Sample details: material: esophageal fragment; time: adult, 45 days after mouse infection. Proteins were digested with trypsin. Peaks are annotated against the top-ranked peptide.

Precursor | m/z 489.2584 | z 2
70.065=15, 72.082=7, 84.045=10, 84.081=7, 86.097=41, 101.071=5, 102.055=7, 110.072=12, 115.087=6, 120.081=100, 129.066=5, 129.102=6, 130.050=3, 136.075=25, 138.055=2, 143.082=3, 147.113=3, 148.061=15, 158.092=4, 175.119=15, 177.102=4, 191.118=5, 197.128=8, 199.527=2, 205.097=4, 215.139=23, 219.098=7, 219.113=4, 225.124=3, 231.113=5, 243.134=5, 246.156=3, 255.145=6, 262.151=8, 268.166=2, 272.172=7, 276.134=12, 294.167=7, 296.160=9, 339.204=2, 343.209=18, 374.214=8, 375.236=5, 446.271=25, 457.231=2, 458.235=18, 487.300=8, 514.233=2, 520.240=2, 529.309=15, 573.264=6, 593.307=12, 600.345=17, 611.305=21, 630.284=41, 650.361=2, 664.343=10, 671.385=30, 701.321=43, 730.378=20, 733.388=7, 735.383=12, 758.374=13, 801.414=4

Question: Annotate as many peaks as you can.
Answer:
- 84.045: imm(E-H2O)
- 86.097: imm(L/I)
- 102.055: a1+
- 158.092: y1-NH3+
- 175.119: y1+
- 215.139: a2+
- 225.124: b2-H2O+
- 243.134: b2+
- 262.151: y2+
- 296.160: b3-H2O+
- 375.236: y3+
- 446.271: y4+
- 514.233: b5-H2O+
- 529.309: y5-CH4SO+
- 593.307: y5+
- 600.345: y6-CH4SO+
- 664.343: y6+
- 671.385: y7-CH4SO+
- 735.383: y7+

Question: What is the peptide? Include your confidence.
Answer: ELAAM[+15.9949]AISR - secure

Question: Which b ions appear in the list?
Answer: b2.

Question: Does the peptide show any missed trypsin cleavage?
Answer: There are none.

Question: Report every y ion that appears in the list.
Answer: y1, y2, y3, y4, y5, y6 and y7.